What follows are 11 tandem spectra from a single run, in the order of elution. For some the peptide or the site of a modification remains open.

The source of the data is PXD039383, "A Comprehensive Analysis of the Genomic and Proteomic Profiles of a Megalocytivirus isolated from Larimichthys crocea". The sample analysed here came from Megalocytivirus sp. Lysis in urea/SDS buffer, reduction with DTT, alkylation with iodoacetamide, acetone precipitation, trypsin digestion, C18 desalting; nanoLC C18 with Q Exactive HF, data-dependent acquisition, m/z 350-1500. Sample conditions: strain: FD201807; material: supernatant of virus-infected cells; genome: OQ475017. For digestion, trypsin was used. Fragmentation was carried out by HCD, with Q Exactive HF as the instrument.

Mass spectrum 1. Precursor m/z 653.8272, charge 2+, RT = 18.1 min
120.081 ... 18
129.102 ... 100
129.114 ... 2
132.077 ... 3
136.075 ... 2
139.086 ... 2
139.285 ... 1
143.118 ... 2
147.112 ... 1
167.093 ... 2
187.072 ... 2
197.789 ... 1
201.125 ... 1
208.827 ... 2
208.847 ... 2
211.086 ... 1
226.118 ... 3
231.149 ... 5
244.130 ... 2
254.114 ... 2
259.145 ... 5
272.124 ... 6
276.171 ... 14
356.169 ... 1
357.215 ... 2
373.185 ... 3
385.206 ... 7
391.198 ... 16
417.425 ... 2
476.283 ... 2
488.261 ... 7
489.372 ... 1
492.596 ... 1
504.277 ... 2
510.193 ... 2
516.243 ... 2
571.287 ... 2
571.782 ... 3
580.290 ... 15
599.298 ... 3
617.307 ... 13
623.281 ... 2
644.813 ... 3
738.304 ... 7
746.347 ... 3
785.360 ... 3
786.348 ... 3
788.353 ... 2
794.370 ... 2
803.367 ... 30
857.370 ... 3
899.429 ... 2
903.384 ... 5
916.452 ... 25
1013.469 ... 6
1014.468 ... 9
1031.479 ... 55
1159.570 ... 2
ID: FKDLGEEH(cam)FK [leaning]
Precursor neutral mass: 1305.640 Da
Peak assignments:
120.081 → imm(F)
129.102 → y1-H2O
147.112 → y1
187.072 → internal-GE
244.130 → internal-KD
259.145 → b2-NH3
276.171 → b2
357.215 → internal-KDL
373.185 → b3-H2O
391.198 → b3
476.283 → a4
488.261 → y3
504.277 → b4
510.193 → internal-GEEH(cam)
516.243 → y8++
571.287 → y9-H2O++
571.782 → y9-NH3++
580.290 → y9++
599.298 → y4-H2O
617.307 → y4
644.813 → p-H2O++
746.347 → y5
785.360 → y6-H2O
786.348 → y6-NH3
803.367 → y6
899.429 → y7-NH3
916.452 → y7
1013.469 → b8
1031.479 → y8
1159.570 → y9

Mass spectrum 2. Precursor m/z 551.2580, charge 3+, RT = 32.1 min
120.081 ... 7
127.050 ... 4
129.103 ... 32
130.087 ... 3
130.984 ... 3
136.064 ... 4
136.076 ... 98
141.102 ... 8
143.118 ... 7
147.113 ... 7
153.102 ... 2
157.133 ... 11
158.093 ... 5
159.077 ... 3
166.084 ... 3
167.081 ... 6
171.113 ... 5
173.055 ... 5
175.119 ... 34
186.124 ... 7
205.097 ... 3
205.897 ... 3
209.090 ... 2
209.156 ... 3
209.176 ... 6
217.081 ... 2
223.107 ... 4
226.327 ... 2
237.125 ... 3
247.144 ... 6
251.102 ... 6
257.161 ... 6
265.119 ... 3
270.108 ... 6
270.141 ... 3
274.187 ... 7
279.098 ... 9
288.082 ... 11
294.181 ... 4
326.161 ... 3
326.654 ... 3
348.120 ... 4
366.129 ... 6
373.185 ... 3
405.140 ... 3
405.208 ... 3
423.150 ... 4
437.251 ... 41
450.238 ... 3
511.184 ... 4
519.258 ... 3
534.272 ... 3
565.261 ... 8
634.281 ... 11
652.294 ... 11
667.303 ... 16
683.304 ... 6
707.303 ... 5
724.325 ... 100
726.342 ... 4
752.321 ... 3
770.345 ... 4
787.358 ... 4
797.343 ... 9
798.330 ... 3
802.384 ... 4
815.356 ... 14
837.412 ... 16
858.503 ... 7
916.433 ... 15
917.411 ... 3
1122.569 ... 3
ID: (cam)-KTYDSYLGDDYVR [leaning]; or K(cam)TYDSYLGDDYVR [doubtful]; or KTYD(cam)SYLGDDYVR [doubtful]
Same sequence; the site is what is uncertain.
Protein's organism: Bos taurus | Precursor neutral mass: 1650.752 Da
Peak assignments under the best match:
136.076 → imm(Y)
143.118 → internal-LG-CO
158.093 → y1-NH3
171.113 → internal-LG
173.055 → internal-GD
175.119 → y1
186.124 → b1
223.107 → internal-SY-CO
237.125 → internal-TY-CO
251.102 → internal-SY
257.161 → y2-NH3
265.119 → internal-TY
274.187 → y2
279.098 → internal-YD
288.082 → internal-GDD
326.654 → b5++
348.120 → internal-YDS-H2O
366.129 → internal-YDS
437.251 → y3
450.238 → b3
534.272 → y4-H2O
565.261 → b4
634.281 → b5-H2O
652.294 → b5
667.303 → y5
683.304 → y11++
707.303 → y6-NH3
724.325 → y6
787.358 → a6
797.343 → b6-H2O
798.330 → b6-NH3
815.356 → b6
837.412 → y7

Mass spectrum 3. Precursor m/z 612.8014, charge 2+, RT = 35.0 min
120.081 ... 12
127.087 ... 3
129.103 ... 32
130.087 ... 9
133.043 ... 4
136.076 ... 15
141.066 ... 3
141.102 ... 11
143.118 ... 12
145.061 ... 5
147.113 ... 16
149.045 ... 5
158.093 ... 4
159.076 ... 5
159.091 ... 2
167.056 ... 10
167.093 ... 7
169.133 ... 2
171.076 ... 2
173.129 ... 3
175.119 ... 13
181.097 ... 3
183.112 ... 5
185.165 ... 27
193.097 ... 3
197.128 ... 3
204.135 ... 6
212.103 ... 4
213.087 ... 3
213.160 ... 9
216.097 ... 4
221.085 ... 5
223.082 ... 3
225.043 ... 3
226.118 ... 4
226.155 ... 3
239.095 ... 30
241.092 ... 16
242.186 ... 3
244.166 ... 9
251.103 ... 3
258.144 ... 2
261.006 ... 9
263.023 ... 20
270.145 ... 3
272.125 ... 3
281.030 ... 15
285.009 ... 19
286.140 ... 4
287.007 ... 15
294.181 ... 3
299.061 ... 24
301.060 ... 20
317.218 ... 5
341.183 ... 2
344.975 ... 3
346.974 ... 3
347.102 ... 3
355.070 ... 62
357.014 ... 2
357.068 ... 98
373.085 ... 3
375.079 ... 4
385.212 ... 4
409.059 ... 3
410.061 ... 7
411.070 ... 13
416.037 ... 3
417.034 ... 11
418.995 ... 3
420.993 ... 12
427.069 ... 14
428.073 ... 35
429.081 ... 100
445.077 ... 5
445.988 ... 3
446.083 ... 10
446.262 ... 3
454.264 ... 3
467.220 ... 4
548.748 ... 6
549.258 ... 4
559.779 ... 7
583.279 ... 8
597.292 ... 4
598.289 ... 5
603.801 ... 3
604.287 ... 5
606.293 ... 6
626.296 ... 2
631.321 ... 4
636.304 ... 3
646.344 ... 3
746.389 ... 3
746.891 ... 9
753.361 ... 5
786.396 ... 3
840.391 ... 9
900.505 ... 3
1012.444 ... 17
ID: VLD(cam)SFC(cam)EGLK [tentative]
Precursor neutral mass: 1223.588 Da
Peak assignments:
120.081 → imm(F)
129.103 → y1-H2O
130.087 → y1-NH3
133.043 → imm(C(cam))
147.113 → y1
185.165 → a2
213.160 → b2
242.186 → y2-H2O
317.218 → y3
385.212 → b3
446.262 → y4
603.801 → p-H2O++
604.287 → p-NH3++
606.293 → y5
753.361 → y6
840.391 → y7
1012.444 → y8

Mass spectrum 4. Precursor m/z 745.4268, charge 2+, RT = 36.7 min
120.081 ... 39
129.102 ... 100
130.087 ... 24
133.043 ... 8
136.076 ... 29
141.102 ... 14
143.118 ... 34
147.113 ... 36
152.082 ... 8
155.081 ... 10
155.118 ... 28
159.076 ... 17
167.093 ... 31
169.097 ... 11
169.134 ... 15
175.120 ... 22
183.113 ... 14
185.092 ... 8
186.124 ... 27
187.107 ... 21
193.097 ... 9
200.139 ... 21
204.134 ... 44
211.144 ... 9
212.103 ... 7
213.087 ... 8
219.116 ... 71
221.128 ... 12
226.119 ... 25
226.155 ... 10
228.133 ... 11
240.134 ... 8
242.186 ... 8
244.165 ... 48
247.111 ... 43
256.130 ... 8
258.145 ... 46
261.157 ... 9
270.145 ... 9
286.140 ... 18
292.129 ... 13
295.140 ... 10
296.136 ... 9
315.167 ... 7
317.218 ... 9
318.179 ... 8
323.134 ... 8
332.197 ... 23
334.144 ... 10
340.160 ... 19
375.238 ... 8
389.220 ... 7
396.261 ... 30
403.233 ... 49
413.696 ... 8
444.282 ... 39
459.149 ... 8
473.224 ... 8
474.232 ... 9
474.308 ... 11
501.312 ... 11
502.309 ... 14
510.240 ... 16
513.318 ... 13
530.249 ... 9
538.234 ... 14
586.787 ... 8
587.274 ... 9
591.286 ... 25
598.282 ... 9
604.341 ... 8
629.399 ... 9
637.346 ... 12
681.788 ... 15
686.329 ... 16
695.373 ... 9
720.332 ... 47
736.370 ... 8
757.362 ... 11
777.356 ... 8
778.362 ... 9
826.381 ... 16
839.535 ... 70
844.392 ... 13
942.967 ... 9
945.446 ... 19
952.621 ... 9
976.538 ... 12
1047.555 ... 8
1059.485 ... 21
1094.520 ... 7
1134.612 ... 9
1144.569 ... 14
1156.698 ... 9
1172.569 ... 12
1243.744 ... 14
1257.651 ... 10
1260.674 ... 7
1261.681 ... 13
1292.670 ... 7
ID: M(ox)VSGFIPLK(cam)PTVK [leaning]
Precursor neutral mass: 1488.839 Da
Peak assignments:
120.081 → imm(F)
129.102 → y1-H2O
130.087 → y1-NH3
147.113 → y1
183.113 → b2-CH4SO
219.116 → a2
247.111 → b2
270.145 → b3-CH4SO
292.129 → internal-SGF
318.179 → internal-GFI
334.144 → b3
396.261 → internal-PLK(cam)
444.282 → y4
474.232 → b5-CH4SO
510.240 → a5
538.234 → b5
629.399 → y5
839.535 → y7
952.621 → y8
1243.744 → y11

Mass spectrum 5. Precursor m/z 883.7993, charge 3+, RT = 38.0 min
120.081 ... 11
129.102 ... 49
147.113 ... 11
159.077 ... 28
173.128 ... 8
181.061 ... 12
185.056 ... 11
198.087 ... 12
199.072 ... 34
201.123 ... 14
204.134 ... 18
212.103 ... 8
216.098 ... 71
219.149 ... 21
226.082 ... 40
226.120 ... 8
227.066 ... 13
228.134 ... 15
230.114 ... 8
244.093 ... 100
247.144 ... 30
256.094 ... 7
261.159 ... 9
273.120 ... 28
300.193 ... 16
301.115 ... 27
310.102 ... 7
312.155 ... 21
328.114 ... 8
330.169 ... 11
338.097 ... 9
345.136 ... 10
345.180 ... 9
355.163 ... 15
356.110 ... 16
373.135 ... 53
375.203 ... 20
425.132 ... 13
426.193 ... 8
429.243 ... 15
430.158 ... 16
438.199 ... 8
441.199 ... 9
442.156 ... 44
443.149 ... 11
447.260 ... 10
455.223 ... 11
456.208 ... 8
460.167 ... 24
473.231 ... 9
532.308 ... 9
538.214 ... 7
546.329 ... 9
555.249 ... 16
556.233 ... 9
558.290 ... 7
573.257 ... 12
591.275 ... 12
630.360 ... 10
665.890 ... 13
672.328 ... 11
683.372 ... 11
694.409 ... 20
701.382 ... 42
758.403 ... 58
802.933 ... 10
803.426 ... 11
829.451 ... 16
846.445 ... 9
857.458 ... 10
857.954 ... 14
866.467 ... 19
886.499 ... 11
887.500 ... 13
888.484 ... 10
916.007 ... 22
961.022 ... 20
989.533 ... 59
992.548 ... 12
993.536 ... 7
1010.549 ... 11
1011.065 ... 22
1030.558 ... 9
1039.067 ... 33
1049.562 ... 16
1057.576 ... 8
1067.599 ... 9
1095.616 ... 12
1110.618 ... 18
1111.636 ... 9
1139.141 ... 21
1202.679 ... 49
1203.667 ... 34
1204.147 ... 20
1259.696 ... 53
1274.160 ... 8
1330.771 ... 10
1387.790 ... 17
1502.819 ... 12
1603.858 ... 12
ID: NEESLVFVQTDKPIYK(cam)PEQTVK [tentative]; or NEESLVFVQTDKPIYKPE(cam)QTVK [doubtful]
Same sequence; the site is what is uncertain.
Precursor neutral mass: 2648.376 Da
Peak assignments under the best match:
120.081 → imm(F)
129.102 → y1-H2O
147.113 → y1
173.128 → internal-SL-CO
201.123 → internal-SL
212.103 → internal-QT-H2O
216.098 → a2
219.149 → internal-VF-CO
226.082 → b2-H2O
227.066 → b2-NH3
228.134 → internal-VQ
230.114 → internal-QT
244.093 → b2
247.144 → internal-VF
300.193 → internal-SLV
345.136 → a3
355.163 → internal-PEQ
356.110 → b3-NH3
373.135 → b3
375.203 → internal-FVQ
442.156 → b4-H2O
447.260 → internal-SLVF
456.208 → internal-PEQT
460.167 → b4
555.249 → b5-H2O
556.233 → b5-NH3
573.257 → b5
630.360 → y10++
672.328 → b6
683.372 → y6-H2O
694.409 → y11++
701.382 → y6
857.458 → y14-H2O++
857.954 → y14-NH3++
866.467 → y14++
886.499 → y7
916.007 → y15++
989.533 → y16++
1030.558 → y17-NH3++
1039.067 → y17++
1049.562 → y8
1095.616 → y18++
1139.141 → y19++
1203.667 → y20++
1259.696 → y10
1387.790 → y11
1502.819 → y12
1603.858 → y13

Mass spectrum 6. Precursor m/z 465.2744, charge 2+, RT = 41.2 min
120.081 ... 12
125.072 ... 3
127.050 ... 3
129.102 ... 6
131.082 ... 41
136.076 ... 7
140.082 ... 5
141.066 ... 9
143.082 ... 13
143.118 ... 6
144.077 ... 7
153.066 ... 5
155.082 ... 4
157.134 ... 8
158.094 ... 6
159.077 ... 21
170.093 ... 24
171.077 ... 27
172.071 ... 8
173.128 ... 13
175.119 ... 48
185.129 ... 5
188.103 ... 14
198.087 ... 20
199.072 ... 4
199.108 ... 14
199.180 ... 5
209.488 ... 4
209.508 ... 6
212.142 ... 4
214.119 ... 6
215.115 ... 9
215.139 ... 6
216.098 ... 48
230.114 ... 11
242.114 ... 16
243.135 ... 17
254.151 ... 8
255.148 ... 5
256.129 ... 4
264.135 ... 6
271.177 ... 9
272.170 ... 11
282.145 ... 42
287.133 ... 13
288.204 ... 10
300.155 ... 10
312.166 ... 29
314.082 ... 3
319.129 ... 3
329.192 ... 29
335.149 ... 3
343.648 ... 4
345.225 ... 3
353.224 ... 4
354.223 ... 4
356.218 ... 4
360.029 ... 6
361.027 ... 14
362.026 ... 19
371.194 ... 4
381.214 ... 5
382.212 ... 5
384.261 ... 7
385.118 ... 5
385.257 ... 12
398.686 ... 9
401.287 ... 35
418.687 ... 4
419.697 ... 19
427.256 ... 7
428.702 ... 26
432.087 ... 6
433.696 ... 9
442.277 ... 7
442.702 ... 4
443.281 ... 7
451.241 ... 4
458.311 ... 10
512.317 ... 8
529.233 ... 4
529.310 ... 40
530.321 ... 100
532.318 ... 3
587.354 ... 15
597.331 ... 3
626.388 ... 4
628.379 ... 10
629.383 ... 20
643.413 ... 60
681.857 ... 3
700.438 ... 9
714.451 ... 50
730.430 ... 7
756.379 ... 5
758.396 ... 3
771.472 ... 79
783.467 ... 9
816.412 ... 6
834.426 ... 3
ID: (cam)-TGALELLR [fairly confident]
Calculated mass: 928.5342 Da | Bonds covered: 6 of 7 | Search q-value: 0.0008 | Protein's organism: Bos taurus | Precursor neutral mass: 928.534 Da | Stretches of unproven order: L4-E5
Peak assignments:
131.082 → a1
157.134 → internal-AL-CO
158.094 → y1-NH3
159.077 → b1
175.119 → y1
185.129 → internal-AL
188.103 → a2
198.087 → b2-H2O
215.139 → internal-LE-CO
216.098 → b2
243.135 → internal-LE
271.177 → y2-NH3
287.133 → b3
288.204 → y2
356.218 → internal-LEL
371.194 → internal-GALE
382.212 → b4-H2O
384.261 → y3-NH3
401.287 → y3
427.256 → internal-ALEL
512.317 → y4-H2O
626.388 → y5-NH3
643.413 → y5
714.451 → y6
771.472 → y7

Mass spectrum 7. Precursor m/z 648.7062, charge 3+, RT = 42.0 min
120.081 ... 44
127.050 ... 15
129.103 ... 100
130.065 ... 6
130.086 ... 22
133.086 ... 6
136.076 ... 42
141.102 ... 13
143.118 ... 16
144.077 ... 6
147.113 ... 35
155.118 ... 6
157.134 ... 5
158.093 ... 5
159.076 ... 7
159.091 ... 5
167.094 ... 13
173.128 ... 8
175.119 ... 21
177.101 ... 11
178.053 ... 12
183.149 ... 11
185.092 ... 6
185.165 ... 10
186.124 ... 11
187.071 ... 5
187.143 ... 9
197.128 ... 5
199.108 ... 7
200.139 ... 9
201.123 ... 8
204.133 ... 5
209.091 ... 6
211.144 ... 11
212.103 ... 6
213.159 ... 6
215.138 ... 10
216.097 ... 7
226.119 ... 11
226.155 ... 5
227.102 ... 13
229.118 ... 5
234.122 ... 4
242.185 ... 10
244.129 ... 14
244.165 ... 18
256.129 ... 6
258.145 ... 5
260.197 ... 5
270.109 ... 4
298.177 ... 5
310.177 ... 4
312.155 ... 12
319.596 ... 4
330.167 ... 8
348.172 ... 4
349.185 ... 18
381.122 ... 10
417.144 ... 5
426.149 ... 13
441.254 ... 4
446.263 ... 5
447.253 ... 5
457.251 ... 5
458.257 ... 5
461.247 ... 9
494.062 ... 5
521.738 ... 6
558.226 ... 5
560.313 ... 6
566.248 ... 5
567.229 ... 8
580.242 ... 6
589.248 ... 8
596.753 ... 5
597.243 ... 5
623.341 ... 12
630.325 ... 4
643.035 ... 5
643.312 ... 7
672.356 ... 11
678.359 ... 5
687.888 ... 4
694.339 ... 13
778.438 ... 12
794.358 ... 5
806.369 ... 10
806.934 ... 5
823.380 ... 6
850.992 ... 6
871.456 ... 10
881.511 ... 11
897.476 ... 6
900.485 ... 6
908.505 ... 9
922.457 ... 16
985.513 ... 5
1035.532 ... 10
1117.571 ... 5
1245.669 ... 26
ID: KDTIIKPLLVEPEGLEK plus a sodium ion in place of a proton (+21.982 Da), site not determined [fairly confident]
Protein's organism: Bos taurus | Precursor neutral mass: 1943.097 Da
Peak assignments:
129.103 → y1-H2O
130.086 → y1-NH3
147.113 → y1
226.119 → b2-H2O
227.102 → b2-NH3
244.129 → b2
258.145 → y2-H2O
312.155 → internal-DTI-H2O
330.167 → internal-DTI
446.263 → y4
458.257 → b4
623.341 → y11++
643.035 → p-NH3+++
694.339 → y6
778.438 → b14++
823.380 → y7
850.992 → y15++
908.505 → y16++
922.457 → y8
1035.532 → y9
1245.669 → y11

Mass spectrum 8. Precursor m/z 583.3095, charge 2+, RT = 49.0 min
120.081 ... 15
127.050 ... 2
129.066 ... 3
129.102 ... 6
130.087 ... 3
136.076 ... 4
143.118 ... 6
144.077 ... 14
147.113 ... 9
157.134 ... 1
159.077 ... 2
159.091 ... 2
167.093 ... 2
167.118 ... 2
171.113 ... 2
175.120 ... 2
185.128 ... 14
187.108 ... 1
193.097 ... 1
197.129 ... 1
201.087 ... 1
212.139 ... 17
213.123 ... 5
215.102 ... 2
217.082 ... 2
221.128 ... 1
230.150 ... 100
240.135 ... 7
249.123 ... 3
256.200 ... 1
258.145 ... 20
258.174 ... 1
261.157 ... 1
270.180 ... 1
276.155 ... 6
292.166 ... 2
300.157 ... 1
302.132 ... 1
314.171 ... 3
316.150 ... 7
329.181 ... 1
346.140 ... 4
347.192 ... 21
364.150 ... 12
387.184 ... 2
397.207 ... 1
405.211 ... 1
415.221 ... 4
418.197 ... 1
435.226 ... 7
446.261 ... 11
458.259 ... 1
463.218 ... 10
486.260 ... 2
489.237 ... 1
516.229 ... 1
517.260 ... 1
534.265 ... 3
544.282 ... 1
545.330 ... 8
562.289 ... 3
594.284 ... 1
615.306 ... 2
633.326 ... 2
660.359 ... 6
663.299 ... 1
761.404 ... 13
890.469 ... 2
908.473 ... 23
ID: (cam)-SLFTDVVAEK [leaning]
Precursor neutral mass: 1164.604 Da
Peak assignments:
120.081 → imm(F)
129.102 → y1-H2O
130.087 → y1-NH3
143.118 → internal-VA-CO
147.113 → y1
171.113 → internal-VA
187.108 → internal-DV-CO
201.087 → internal-AE
215.102 → internal-DV
217.082 → internal-TD
221.128 → internal-FT-CO
230.150 → a2
240.135 → b2-H2O
249.123 → internal-FT
258.145 → b2
270.180 → internal-VVA
276.155 → y2
300.157 → internal-VAE
314.171 → internal-DVV
316.150 → internal-TDV
329.181 → y3-H2O
346.140 → internal-FTD-H2O
347.192 → y3
364.150 → internal-FTD
405.211 → b3
415.221 → internal-TDVV
446.261 → y4
463.218 → internal-FTDV
545.330 → y5
660.359 → y6
761.404 → y7
890.469 → b8
908.473 → y8

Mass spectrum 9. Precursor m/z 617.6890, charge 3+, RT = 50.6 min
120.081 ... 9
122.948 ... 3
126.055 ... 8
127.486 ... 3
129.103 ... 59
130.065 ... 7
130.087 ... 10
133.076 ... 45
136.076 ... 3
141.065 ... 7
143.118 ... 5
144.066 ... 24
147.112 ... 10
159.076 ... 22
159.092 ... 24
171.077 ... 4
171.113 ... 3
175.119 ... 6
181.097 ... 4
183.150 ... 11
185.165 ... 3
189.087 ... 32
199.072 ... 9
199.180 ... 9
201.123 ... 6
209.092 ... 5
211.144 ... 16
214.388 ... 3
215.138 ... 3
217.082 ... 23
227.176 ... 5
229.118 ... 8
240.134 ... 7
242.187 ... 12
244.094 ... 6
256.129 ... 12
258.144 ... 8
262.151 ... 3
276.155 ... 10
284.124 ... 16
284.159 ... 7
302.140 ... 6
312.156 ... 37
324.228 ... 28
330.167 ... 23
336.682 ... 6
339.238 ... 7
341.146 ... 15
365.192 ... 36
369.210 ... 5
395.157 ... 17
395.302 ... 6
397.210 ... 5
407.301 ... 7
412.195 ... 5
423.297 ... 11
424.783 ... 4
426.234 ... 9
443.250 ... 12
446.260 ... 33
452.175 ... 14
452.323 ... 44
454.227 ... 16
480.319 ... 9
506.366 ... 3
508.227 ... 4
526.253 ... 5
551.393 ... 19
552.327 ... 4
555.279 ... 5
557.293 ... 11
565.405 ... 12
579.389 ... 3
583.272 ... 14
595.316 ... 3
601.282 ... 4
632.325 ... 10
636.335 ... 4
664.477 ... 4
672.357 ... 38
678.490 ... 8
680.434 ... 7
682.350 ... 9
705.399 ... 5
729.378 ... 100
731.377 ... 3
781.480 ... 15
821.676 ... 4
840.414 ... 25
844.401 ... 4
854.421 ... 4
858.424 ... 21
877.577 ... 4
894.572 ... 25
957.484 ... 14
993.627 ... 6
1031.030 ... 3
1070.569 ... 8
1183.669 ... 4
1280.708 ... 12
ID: DTIIKPLLVEPE(cam)GLEK [tentative]; or DTIIKPLLVE(cam)PEGLEK [doubtful]
Same sequence; the site is what is uncertain.
Precursor neutral mass: 1850.045 Da
Peak assignments under the best match:
129.103 → y1-H2O
130.087 → y1-NH3
147.112 → y1
189.087 → a2
199.072 → b2-H2O
217.082 → b2
258.144 → y2-H2O
276.155 → y2
312.156 → b3-H2O
324.228 → internal-PLL
330.167 → b3
339.238 → internal-IKP
341.146 → internal-PE(cam)G
365.192 → y6++
423.297 → internal-PLLV
443.250 → b4
446.260 → y4
452.323 → internal-IIKP
454.227 → internal-PE(cam)GL
583.272 → internal-PE(cam)GLE
632.325 → y5
729.378 → y6
781.480 → b7
840.414 → y7-H2O
858.424 → y7
894.572 → b8
957.484 → y8
993.627 → b9
1070.569 → y9
1280.708 → y11

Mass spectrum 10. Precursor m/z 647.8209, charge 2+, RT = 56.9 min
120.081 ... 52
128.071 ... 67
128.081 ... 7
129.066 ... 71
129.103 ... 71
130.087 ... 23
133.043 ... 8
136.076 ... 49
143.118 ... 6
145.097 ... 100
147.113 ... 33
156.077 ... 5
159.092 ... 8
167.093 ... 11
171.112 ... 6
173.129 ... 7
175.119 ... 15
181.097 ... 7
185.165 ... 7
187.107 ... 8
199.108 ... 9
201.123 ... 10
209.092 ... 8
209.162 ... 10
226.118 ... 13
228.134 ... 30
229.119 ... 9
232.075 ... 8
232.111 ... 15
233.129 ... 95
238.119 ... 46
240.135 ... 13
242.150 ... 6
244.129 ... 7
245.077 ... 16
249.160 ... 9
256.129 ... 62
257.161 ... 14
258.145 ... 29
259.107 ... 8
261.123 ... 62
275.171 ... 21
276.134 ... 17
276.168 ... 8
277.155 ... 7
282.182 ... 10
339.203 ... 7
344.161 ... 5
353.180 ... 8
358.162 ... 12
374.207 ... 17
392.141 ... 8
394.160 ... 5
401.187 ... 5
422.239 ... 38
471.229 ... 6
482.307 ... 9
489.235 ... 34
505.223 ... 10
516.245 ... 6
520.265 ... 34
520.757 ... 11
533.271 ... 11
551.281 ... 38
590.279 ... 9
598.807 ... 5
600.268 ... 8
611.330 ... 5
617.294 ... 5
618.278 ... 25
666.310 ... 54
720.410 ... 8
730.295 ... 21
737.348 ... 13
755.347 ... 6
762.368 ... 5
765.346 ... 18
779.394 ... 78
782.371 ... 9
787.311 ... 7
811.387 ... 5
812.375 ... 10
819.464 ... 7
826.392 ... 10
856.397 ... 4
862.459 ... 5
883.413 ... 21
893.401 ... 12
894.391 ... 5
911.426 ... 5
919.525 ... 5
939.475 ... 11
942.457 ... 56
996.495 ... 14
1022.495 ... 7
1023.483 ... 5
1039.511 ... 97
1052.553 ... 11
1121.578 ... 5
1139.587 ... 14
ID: (fo)-VQPYLDEFQK [fairly confident]
Calculated mass: 1293.6241 Da | Bonds covered: 9 of 9 | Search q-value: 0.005 | Protein's organism: Bos taurus | Precursor neutral mass: 1293.627 Da | Stretches of unproven order: none
Peak assignments:
120.081 → imm(F)
128.071 → b1
129.103 → y1-H2O
130.087 → y1-NH3
136.076 → imm(Y)
147.113 → y1
201.123 → internal-LD-CO
226.118 → internal-QP
228.134 → a2
229.119 → internal-LD
233.129 → internal-PY-CO
238.119 → b2-H2O
245.077 → internal-DE
249.160 → internal-YL-CO
256.129 → b2
257.161 → y2-H2O
258.145 → y2-NH3
261.123 → internal-PY
275.171 → y2
276.134 → internal-FQ
277.155 → internal-YL
353.180 → b3
358.162 → internal-LDE
374.207 → internal-PYL
422.239 → y3
489.235 → internal-PYLD
516.245 → b4
533.271 → y4-H2O
551.281 → y4
618.278 → internal-PYLDE
666.310 → y5
762.368 → y6-NH3
765.346 → internal-PYLDEF
779.394 → y6
942.457 → y7
1039.511 → y8

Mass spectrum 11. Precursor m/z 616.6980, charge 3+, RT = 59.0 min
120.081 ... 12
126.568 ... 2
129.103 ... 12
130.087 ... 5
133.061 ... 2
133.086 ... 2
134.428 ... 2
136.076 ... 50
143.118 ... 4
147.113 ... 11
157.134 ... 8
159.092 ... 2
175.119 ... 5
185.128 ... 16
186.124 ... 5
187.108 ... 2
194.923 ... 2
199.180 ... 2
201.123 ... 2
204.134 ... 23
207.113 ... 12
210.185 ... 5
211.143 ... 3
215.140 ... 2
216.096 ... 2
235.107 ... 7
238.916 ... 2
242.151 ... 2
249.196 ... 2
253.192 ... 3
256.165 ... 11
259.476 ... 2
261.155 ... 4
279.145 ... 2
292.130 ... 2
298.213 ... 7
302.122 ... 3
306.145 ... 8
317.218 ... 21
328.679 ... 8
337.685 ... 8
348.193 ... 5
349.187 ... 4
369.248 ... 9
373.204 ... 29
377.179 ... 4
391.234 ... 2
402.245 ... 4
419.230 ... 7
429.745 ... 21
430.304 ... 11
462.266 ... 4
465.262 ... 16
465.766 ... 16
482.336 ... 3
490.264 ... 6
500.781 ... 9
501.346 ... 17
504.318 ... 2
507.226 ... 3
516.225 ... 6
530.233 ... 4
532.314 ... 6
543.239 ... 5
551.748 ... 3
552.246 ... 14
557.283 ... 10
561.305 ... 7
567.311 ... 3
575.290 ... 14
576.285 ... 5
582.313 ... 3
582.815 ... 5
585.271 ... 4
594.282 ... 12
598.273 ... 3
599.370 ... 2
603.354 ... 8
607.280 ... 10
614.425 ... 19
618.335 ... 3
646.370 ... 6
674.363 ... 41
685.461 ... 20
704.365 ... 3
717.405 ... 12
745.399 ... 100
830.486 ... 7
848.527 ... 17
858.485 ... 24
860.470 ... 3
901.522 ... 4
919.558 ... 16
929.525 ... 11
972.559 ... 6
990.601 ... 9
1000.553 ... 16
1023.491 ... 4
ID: (cam)-RPYTVAIAAYALALLGK [leaning]
Precursor neutral mass: 1847.072 Da
Peak assignments:
129.103 → y1-H2O
130.087 → y1-NH3
136.076 → imm(Y)
147.113 → y1
157.134 → internal-AI-CO
185.128 → internal-AI
186.124 → y2-H2O
187.108 → y2-NH3
201.123 → internal-TV
204.134 → y2
207.113 → internal-AY-CO
235.107 → internal-AY
256.165 → internal-AIA
279.145 → b4-H2O++
298.213 → internal-LAL
306.145 → internal-AAY
317.218 → y3
328.679 → b5-H2O++
337.685 → b5++
348.193 → internal-YAL
369.248 → internal-ALAL
373.204 → b6++
419.230 → internal-IAAY
429.745 → b7++
430.304 → y4
465.262 → b8++
465.766 → b8++ 13C
500.781 → b9++
501.346 → y5
557.283 → b4-H2O
575.290 → b4
582.313 → b10++
614.425 → y6
646.370 → a5
674.363 → b5
685.461 → y7
717.405 → a6
745.399 → b6
830.486 → a7
848.527 → y8
858.485 → b7
901.522 → a8
919.558 → y9
929.525 → b8
972.559 → a9
990.601 → y10
1000.553 → b9